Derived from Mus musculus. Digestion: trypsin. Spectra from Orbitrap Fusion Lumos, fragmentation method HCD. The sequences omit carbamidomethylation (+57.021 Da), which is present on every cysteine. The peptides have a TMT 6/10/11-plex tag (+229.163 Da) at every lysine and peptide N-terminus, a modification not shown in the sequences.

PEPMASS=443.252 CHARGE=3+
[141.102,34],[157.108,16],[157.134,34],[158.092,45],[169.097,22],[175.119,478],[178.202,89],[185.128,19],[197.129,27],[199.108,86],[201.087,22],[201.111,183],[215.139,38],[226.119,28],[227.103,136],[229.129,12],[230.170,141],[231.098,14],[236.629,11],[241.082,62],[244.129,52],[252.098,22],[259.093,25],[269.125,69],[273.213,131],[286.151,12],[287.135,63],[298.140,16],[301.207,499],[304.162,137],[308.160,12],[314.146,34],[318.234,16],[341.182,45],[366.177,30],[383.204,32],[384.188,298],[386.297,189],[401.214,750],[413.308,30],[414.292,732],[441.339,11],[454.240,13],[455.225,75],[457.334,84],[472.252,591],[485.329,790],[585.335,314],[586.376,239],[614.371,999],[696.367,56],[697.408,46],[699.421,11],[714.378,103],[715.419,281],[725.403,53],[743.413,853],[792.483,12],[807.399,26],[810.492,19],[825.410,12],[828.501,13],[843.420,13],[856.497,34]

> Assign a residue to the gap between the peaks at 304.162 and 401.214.
Observed 97.052, residue mass 97.053, matched to proline (P).

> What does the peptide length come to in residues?
It has 10 residues.

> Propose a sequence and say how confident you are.
AIAEELAPER
How sure: 0.99

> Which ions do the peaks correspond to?
y(1) 175.119 | y(2) 304.162 | y(3) 401.214 | y(3)^2+ 201.111 | y(4) 472.252 | y(4)^2+ 236.629 | y(5) 585.335 | y(6) 714.378 | y(7) 843.420 | b(1) 301.207 | b(2) 414.292 | b(3) 485.329 | b(4) 614.371 | b(5) 743.413 | b(6) 856.497 | y(1)-H2O 157.108 | y(1)-NH3 158.092 | y(2)-H2O 286.151 | y(2)-NH3 287.135 | y(3)-H2O 383.204 | y(3)-NH3 384.188 | y(4)-H2O 454.240 | y(4)-NH3 455.225 | y(6)-H2O 696.367 | y(7)-H2O 825.410 | b(5)-H2O 725.403 | a(1) 273.213 | a(2) 386.297 | a(3) 457.334 | a(4) 586.376 | a(5) 715.419 | a(6) 828.501 | int AP-CO 141.102 | int IA-CO 157.134 | int AP 169.097 | int IA 185.128 | int PE-CO 199.108 | int AE 201.087 | int PE 227.103 | int EE-CO 231.098 | int EE-H2O 241.082 | int EE 259.093 | int APE 298.140 | tag ion 230.170

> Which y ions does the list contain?
y1, y2, y3, y4, y5, y6 and y7.

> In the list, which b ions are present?
b1, b2, b3, b4, b5 and b6.